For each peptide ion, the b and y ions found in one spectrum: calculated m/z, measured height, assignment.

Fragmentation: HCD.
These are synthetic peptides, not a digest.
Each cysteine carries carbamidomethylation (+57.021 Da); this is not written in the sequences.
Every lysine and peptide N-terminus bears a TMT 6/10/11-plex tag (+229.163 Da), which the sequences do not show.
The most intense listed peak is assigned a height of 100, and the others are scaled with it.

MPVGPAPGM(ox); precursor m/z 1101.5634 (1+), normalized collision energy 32
166.053 <4.0> = y1
223.075 <5.0> = y2
320.127 <70.0> = y3
361.211 <100.0> = b1
391.165 <4.0> = y4
458.263 <24.0> = b2
488.217 <11.0> = y5
545.239 <19.0> = y6
557.332 <79.0> = b3
614.353 <67.0> = b4
644.307 <2.0> = y7
711.406 <9.0> = b5
741.360 <44.0> = y8
782.443 <86.0> = b6
879.496 <1.0> = b7
936.517 <14.0> = b8

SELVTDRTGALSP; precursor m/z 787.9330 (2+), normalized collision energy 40
116.071 <63.6> = y1
203.103 <53.0> = y2
317.202 <43.9> = b1
446.245 <100.0> = b2
515.790 <19.7> = b7++
545.293 <3.0> = y6
559.329 <83.3> = b3
566.314 <3.0> = b8++
594.825 <10.6> = b9++
630.343 <30.3> = b10++
658.397 <92.4> = b4
686.885 <25.8> = b11++
701.394 <97.0> = y7
730.401 <31.8> = b12++
759.445 <28.8> = b5
816.421 <9.1> = y8
874.472 <59.1> = b6
917.469 <19.7> = y9
1016.537 <22.7> = y10
1129.621 <24.2> = y11
1188.642 <6.1> = b9
1258.664 <15.1> = y12
1259.679 <13.6> = b10
1372.763 <3.0> = b11

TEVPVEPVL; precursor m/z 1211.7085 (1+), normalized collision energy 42
231.170 <3.0> = y2
328.223 <3.0> = y3
331.218 <28.0> = b1
460.260 <100.0> = b2
559.329 <24.0> = b3
656.382 <8.0> = b4
755.450 <3.0> = b5
884.493 <1.0> = b6

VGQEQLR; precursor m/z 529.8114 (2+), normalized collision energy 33
175.119 <100.0> = y1
288.203 <6.0> = y2
329.239 <44.0> = b1
386.260 <14.0> = b2
416.262 <36.0> = y3
514.319 <41.0> = b3
545.304 <5.0> = y4
643.361 <53.0> = b4
673.363 <3.0> = y5
730.384 <49.0> = y6
771.420 <57.0> = b5
884.504 <28.0> = b6

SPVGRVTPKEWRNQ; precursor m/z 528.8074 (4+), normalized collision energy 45
147.076 <12.0> = y1
261.119 <8.0> = y2
317.202 <100.0> = b1
363.727 <27.0> = b5++
413.261 <2.0> = b6++
414.255 <5.0> = b2
417.220 <3.0> = y3
460.962 <14.0> = b9+++
463.785 <13.0> = b7++
503.977 <32.0> = b10+++
513.323 <32.0> = b3
566.003 <9.0> = b11+++
566.992 <3.0> = y12+++
570.345 <14.0> = b4
593.830 <21.0> = y7++
599.342 <6.0> = y13+++
603.300 <23.0> = y4
644.354 <6.0> = y8++
693.888 <4.0> = y9++
732.342 <3.0> = y5

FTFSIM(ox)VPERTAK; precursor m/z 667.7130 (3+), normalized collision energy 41
274.684 <1.0> = y3++
352.734 <31.0> = y4++
376.276 <36.0> = y1
377.239 <53.0> = b1
417.256 <2.0> = y5++
447.313 <40.0> = y2
465.782 <29.0> = y6++
478.286 <43.0> = b2
515.316 <19.0> = y7++
548.361 <48.0> = y3
625.355 <42.0> = b3
688.892 <2.0> = y10++
712.387 <100.0> = b4
727.389 <2.0> = b10++
762.426 <2.0> = y11++
812.950 <4.0> = y12++
825.471 <61.0> = b5
833.504 <3.0> = y5
930.557 <42.0> = y6
972.506 <13.0> = b6
1029.625 <11.0> = y7
1176.661 <2.0> = y8
1624.893 <19.0> = y12

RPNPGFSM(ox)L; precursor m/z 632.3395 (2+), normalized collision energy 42
132.102 <15.4> = y1
279.137 <12.8> = y2
347.714 <17.9> = b4++
366.169 <9.0> = y3
376.224 <100.0> = b5++
386.271 <50.0> = b1
449.758 <71.8> = b6++
483.324 <5.1> = b2
493.274 <94.9> = b7++
513.238 <3.8> = y4
566.792 <3.8> = b8++
597.367 <34.6> = b3
667.312 <3.8> = y6
694.420 <5.1> = b4
751.441 <34.6> = b5
898.510 <15.4> = b6
985.542 <15.4> = b7

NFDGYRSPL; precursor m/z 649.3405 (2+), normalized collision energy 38
132.102 <3.0> = y1
229.155 <86.0> = y2
316.187 <11.0> = y3
344.213 <34.0> = b1
472.288 <6.0> = y4
491.282 <14.0> = b2
491.751 <72.0> = b6++
535.267 <19.0> = b7++
583.793 <8.0> = b8++
606.308 <94.0> = b3
663.330 <41.0> = b4
692.373 <100.0> = y6
807.400 <7.0> = y7
826.393 <22.0> = b5
954.468 <8.0> = y8
1069.526 <7.0> = b7

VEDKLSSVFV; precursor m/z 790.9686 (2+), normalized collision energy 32
265.155 <9.0> = y2
329.239 <12.0> = b1
458.281 <7.0> = b2
522.329 <14.0> = b5++
565.845 <19.0> = b6++
573.308 <27.0> = b3
609.361 <57.0> = b7++
658.895 <100.0> = b8++
732.429 <72.0> = b9++
1008.629 <10.0> = y7
1043.650 <1.0> = b5
1123.656 <3.0> = y8
1130.682 <1.0> = b6
1217.714 <1.0> = b7
1252.699 <5.0> = y9
1316.783 <1.0> = b8

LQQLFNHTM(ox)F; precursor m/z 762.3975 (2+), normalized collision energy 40
166.086 <2.0> = y1
313.122 <8.0> = y2
343.254 <37.0> = b1
414.169 <3.0> = y3
471.313 <51.0> = b2
551.228 <4.0> = y4
555.817 <16.0> = b7++
599.371 <100.0> = b3
606.340 <5.0> = b8++
679.858 <1.0> = b9++
712.456 <83.0> = b4
859.524 <48.0> = b5
973.567 <69.0> = b6
1110.626 <1.0> = b7

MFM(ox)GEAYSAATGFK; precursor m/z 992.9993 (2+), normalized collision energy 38
361.211 <100.0> = b1
376.276 <73.0> = y1
508.279 <51.0> = b2
523.344 <21.0> = y2
580.366 <50.0> = y3
655.315 <4.0> = b3
681.413 <34.0> = y4
712.336 <2.0> = b4
752.450 <26.0> = y5
823.488 <18.0> = y6
841.379 <7.0> = b5
910.520 <21.0> = y7
912.416 <5.0> = b6
1073.583 <10.0> = y8
1075.479 <2.0> = b7
1144.620 <9.0> = y9
1162.511 <2.0> = b8
1233.548 <1.0> = b9
1273.663 <2.0> = y10
1330.684 <7.0> = y11